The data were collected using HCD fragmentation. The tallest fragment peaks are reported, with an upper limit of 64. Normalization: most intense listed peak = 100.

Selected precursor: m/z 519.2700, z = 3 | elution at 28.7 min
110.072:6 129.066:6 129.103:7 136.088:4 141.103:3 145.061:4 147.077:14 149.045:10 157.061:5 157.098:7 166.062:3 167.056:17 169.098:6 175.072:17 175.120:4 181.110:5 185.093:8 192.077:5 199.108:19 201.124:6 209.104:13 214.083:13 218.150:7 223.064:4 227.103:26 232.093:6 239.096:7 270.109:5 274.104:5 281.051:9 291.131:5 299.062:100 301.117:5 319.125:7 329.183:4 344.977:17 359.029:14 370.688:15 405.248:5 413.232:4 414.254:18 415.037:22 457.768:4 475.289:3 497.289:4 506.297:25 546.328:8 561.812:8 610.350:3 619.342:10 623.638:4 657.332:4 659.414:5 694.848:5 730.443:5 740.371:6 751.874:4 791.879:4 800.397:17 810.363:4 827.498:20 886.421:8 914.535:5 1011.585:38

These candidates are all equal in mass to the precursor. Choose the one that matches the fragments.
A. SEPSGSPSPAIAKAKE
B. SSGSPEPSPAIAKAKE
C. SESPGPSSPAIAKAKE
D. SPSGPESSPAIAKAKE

B, sequence SSGSPEPSPAIAKAKE. The counts of b and y ions that match are 10 for A, 14 for B, 8 for C and 9 for D.

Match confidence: almost certain, 99%
What each peak is: 475.29 (y4), 546.33 (y5), 659.41 (y6), 730.44 (y7), 827.50 (y8), 414.25 (y8(2+)), 914.54 (y9), 457.77 (y9(2+)), 1011.59 (y10), 506.30 (y10(2+)), 619.34 (y12(2+)), 175.07 (b2), 232.09 (b3), 319.13 (b4), 329.18 (y3-H2O), 405.25 (y8-H2O(2+)), 497.29 (y10-H2O(2+)), 561.81 (y11-H2O(2+)), 157.06 (b2-H2O), 214.08 (b3-H2O), 301.12 (b4-H2O), 147.08 (a2), 291.13 (a4)